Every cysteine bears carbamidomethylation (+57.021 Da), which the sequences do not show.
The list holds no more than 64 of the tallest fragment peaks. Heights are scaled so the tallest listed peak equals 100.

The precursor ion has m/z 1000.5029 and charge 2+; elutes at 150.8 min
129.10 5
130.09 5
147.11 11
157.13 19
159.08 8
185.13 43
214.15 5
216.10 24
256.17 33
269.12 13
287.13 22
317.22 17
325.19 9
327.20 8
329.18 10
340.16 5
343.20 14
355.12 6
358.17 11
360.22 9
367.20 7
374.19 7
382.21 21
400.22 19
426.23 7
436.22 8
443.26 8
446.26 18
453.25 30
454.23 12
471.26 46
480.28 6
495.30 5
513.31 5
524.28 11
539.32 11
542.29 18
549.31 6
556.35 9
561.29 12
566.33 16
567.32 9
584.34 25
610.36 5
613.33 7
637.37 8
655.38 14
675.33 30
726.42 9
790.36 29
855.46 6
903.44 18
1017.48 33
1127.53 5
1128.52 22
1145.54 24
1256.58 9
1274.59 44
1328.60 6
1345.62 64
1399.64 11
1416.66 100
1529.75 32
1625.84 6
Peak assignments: y1+ at 147.11, y3+ at 317.22, y4+ at 446.26, y5+ at 561.29, y6+ at 675.33, y7+ at 790.36, y8+ at 903.44, y9+ at 1017.48, y10+ at 1145.54, y11+ at 1274.59, y12+ at 1345.62, y13+ at 1416.66, y14+ at 1529.75, b2+ at 185.13, b3+ at 256.17, b4+ at 343.20, b5+ at 471.26, b6+ at 584.34, b7+ at 655.38, b8+ at 726.42, b9+ at 855.46, y1-H2O+ at 129.10, y1-NH3+ at 130.09, y10-H2O+ at 1127.53, y10-NH3+ at 1128.52, y11-H2O+ at 1256.58, y12-NH3+ at 1328.60, y13-NH3+ at 1399.64, b4-H2O+ at 325.19, b5-H2O+ at 453.25, b6-H2O+ at 566.33, b7-H2O+ at 637.37, a2+ at 157.13, a5+ at 443.26, a6+ at 556.35, int. AS at 159.08, int. SQ at 216.10, int. ASQ-H2O at 269.12, int. ASQ at 287.13, int. SQI at 329.18, int. LASQ at 400.22
Potential peptides:
- ALASQIAAEQNLDNDEGLK (confidence 0.99)
PTMs: none
Molecular formula: C83H138N24O33
Calculated monoisotopic mass: 1998.9858 Da
Bond coverage: 16 of 18
Species: Homo sapiens
Precursor neutral mass: 1998.991 Da

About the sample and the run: The sample was taken from Homo sapiens. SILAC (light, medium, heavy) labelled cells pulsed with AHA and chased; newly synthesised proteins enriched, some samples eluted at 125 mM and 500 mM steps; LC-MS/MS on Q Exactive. Sample conditions: material: cells. How were the ions fragmented? By HCD.